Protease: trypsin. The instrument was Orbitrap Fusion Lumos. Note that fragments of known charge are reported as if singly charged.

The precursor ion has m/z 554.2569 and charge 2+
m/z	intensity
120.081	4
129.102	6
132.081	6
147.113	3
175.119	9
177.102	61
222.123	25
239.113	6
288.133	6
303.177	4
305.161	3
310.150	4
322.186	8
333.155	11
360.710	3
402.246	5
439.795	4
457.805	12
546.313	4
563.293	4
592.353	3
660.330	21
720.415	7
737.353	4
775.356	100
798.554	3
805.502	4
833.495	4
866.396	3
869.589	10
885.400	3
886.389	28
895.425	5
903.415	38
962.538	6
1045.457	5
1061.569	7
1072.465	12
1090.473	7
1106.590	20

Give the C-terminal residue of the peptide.
R = arginine.

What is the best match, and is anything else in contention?
[+57.0215]-FQDEEVQR
Confidence: high

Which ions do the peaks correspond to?
120.081 imm. F, 175.119 y1, 177.102 a1, 303.177 y2, 305.161 a2, 333.155 b2, 402.246 y3, 660.330 y5, 775.356 y6, 885.400 y7-H2O, 886.389 y7-NH3, 903.415 y7